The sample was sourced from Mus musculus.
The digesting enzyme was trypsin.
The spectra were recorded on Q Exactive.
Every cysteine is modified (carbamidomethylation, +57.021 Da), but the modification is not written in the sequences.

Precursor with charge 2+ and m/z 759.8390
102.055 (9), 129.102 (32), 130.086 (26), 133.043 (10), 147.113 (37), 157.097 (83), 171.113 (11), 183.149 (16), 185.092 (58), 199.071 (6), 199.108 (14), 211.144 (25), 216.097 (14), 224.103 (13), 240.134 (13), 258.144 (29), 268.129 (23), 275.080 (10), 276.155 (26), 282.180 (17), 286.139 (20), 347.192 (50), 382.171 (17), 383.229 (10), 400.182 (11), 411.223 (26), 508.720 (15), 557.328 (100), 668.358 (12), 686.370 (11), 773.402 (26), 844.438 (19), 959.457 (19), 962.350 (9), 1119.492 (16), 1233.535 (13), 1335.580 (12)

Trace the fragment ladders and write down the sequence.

The neutral mass of the precursor (m/z 759.8390, 2+) is 1517.663 Da.

From the C-terminus, the y series, with water plus one proton (19.018) as its origin:
y1 147.113: +128.095 = K
y2 276.155: +129.042 = E
y3 347.192: +71.037 = A
y5 557.328: +210.136 = a gap, perhaps L/I + P
y6 686.370: +129.042 = E
y7 773.402: +87.032 = S
y8 844.438: +71.036 = A
y9 959.457: +115.019 = D
y10 1119.492: +160.035 = C(+57.02)
y11 1233.535: +114.043 = N
Last y ion to MH+: 285.14 = a gap, perhaps E + R, or V + W

Series: b; read from: N-terminus; start: a proton (1.007):
b2 185.092: +184.085 = a gap, perhaps P + S
b3 286.139: +101.047 = T
b4 400.182: +114.043 = N
b(n) 962.350: +562.168 = residues left unassigned

What the steps support is [184.085]TNCDASE[210.136]AEK; they leave the rest open.

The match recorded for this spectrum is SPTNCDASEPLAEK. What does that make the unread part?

The gap of 184.085 is SP, calculated 184.085.
The gap of 210.136 is PL, calculated 210.137.
The peptide's calculated mass is 1517.667 Da.

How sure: very high
Peak labels: 102.055 (imm(E)), 129.102 (y1-H2O), 130.086 (y1-NH3), 133.043 (imm(C(cam))), 147.113 (y1), 157.097 (a2), 171.113 (internal PT-CO), 183.149 (internal PL-CO), 185.092 (b2), 199.108 (internal PT), 211.144 (internal PL), 216.097 (internal TN), 258.144 (a3), 268.129 (b3-H2O), 275.080 (internal NC), 276.155 (y2), 282.180 (internal PLA), 286.139 (b3), 347.192 (y3), 382.171 (b4-H2O), 400.182 (b4), 411.223 (internal EPLA), 557.328 (y5), 668.358 (y6-H2O), 686.370 (y6), 773.402 (y7), 844.438 (y8), 959.457 (y9), 962.350 (b9), 1119.492 (y10), 1233.535 (y11)